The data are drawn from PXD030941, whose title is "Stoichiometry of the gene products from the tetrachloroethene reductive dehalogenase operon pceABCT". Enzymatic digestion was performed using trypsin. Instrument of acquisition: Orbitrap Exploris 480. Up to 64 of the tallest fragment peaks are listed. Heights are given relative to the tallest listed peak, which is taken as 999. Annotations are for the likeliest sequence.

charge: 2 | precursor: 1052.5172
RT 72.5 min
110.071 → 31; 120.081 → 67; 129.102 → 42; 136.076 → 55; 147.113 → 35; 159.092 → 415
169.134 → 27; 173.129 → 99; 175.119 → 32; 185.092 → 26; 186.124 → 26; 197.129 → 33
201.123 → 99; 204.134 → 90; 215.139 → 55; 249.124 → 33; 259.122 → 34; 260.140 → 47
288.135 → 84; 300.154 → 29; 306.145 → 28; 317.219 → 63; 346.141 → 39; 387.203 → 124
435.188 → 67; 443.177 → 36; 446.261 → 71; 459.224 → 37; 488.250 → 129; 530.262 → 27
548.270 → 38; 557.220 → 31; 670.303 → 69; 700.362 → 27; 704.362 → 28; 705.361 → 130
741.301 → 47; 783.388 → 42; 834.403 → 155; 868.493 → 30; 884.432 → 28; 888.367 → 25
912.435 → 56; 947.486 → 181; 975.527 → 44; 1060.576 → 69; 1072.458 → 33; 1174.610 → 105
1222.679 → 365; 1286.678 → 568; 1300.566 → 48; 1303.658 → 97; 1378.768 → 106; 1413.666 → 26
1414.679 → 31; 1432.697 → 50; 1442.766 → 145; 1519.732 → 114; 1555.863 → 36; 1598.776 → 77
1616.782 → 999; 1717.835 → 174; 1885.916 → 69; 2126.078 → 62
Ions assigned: {"147.113": "y1 +K", "204.134": "y2 +G", "317.219": "y3 +L", "446.261": "y4 +E", "705.361": "y6 +C[Carbamidomethyl]V", "834.403": "y7 +E", "947.486": "y8 +L", "1060.576": "y9 +L", "1174.610": "y10 +N", "1303.658": "y11 +E", "1432.697": "y12 +E", "1519.732": "y13 +S", "1616.782": "y14 +P", "1717.835": "y15 +T", "201.123": "b2 +SL", "387.203": "b3 +W", "488.250": "b4 +T", "129.102": "y1-H2O", "186.124": "y2-H2O", "1414.679": "y12-H2O", "1598.776": "y14-H2O", "1885.916": "y16-H2O", "173.129": "a2", "185.092": "PS internal", "260.140": "WT-CO internal", "288.135": "WT internal", "300.154": "ELG internal", "443.177": "PSEE internal", "557.220": "PSEEN internal", "670.303": "PSEENL internal", "159.092": "Imm-W"}
Peptide call: SLWTPSEENLLEC[Carbamidomethyl]VELGK
Match confidence: 99%
PTMs: carbamidomethylation on C13
Molecular formula: C92H146N22O32S
Monoisotopic mass: 2103.0194 Da
Bond coverage: 15 of 17
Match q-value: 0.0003
Precursor neutral mass: 2103.020 Da